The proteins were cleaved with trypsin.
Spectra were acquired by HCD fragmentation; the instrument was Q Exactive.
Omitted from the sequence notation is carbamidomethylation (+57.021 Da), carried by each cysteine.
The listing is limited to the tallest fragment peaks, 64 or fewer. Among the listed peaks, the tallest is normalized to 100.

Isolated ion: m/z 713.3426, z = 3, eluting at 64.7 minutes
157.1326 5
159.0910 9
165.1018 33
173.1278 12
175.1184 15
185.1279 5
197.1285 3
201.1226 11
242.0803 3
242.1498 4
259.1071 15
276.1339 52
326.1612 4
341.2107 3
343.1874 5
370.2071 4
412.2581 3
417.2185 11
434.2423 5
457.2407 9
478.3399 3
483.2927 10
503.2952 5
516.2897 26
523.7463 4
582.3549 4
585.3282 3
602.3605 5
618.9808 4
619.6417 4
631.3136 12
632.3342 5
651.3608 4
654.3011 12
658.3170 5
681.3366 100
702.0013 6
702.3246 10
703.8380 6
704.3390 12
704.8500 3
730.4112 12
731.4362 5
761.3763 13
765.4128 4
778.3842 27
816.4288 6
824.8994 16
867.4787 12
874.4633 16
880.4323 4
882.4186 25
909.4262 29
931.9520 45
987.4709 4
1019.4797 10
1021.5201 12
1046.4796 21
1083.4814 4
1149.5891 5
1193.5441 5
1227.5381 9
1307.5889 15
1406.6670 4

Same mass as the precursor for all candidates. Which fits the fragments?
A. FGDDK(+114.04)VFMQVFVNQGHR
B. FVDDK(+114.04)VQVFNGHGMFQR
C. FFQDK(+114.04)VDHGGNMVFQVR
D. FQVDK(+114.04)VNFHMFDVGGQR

Option D, FQVDK(+114.04)VNFHMFDVGGQR.

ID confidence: 99%
Annotated peaks:
276.1339,b2
931.9520,y15²⁺
909.4262,y8
778.3842,y7
516.2897,y5
882.4186,y14²⁺
1046.4796,y9
824.8994,y13²⁺
259.1071,b2-NH3
175.1184,y1
1307.5889,y11
654.3011,y11²⁺
631.3136,y6
417.2185,y4
457.2407,int. VDK(+114.04)
703.8380,y12²⁺
1193.5441,y10
523.7463,y9²⁺
987.4709,y16-NH3²⁺
1406.6670,y12